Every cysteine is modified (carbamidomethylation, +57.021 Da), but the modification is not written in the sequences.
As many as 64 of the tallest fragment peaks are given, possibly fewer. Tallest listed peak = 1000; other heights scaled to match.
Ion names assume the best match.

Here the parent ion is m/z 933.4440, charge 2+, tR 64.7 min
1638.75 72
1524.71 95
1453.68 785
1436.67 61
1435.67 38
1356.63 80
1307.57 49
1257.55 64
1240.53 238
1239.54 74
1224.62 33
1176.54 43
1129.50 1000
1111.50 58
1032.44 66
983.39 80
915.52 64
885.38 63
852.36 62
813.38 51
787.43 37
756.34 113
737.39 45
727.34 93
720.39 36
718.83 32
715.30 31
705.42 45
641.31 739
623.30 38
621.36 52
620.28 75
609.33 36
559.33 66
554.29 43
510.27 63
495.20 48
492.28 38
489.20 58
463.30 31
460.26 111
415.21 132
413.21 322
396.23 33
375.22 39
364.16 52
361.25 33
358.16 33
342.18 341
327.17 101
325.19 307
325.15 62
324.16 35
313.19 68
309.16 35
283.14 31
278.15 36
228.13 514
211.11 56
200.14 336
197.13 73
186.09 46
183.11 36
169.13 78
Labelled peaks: y9 at 1129.50 | y12 at 1453.68 | y5 at 641.31 | b2 at 228.13 | b3 at 342.18 | a2 at 200.14 | b4 at 413.21 | internal-PVQ at 325.19 | y10-NH3 at 1240.53 | y3 at 415.21 | y6 at 756.34 | y13 at 1524.71 | y12(2+) at 727.34 | y11 at 1356.63 | internal-PV-CO at 169.13 | y10-H2O(2+) at 620.28 | y10-H2O at 1239.54 | internal-PV at 197.13 | y14 at 1638.75 | y8 at 1032.44 | y10 at 1257.55 | y7 at 885.38 | b5 at 510.27 | b3-NH3 at 325.15 | y12-H2O M+1 at 1436.67 | internal-PFED at 489.20 | b2-NH3 at 211.11 | internal-PEH at 364.16 | internal-PEHM at 495.20 | internal-NA at 186.09 | b7 at 737.39 | y12-H2O at 1435.67 | y5-H2O at 623.30 | b6 at 609.33 | y2 at 278.15 | b3-H2O at 324.16 | y12-NH3(2+) at 718.83 | internal-NAP at 283.14
Suggested sequence: NLNAPVQPFEDPEHMK (prob. 99%)
Modified residues: none
Formula: C82H124N22O26S
Precursor mass error: -2.3 ppm
Matched intensity: 83%
From protein: Prolow-density lipoprotein receptor-related protein 1 (LRP1, Q07954)
Precursor neutral mass: 1864.873 Da
Order not shown by the fragments: N1-L2, P12-E13, M15-K16

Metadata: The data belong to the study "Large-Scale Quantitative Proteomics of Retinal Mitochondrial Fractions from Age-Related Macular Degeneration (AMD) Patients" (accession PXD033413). Sample origin: Homo sapiens. The sample: material: retinal pigment epithelium, organelle-enriched fraction; clinical group: no AMD (Minnesota Grading System stage 1). The peptides result from digestion with trypsin. Instrument | Orbitrap Fusion Lumos.